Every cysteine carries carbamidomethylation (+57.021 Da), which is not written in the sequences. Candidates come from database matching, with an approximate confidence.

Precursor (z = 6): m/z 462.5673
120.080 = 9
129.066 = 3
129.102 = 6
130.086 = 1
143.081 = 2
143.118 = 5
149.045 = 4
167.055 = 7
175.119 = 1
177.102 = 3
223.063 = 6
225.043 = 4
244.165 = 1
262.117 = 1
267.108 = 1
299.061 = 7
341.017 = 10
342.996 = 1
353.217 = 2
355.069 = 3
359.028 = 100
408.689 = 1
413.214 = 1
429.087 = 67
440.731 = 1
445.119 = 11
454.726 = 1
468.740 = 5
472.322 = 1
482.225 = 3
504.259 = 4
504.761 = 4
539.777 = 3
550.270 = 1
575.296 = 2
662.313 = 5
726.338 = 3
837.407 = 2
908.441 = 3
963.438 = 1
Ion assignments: 413.214 = y_3+ +HEK; 550.270 = y_4+ +H; 408.689 = y_6++ +HE; 963.438 = y_7+ +F; 482.225 = y_7++; 662.313 = y_11++; 726.338 = y_13++ +GA; 468.740 = b_8++; 504.259 = b_9++ +A; 539.777 = b_10++ +A; 575.296 = b_11++ +A; 129.102 = y_1-H2O+; 130.086 = y_1-NH3+; 120.080 = immonium F; 504.761 = b_9++ iso1
Top candidate: HKIEEEVAAAAAVGAGGFVFHEHHEK - probable, 90%
Mods: none
Elemental formula: C124H184N36O37
Calculated monoisotopic mass: 2769.3623 Da
Intensity explained: 17%
Precursor neutral mass: 2769.360 Da
Order not fixed by the main ion series: H1-A8, A12-V13, G14-A15, G16-V19, H21-E22, H24-K26

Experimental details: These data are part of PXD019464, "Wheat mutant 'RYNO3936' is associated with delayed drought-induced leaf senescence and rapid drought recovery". Biological source: Triticum aestivum. Experimental condition: material: leaf. Enzyme: trypsin. Spectrometer: Orbitrap Fusion.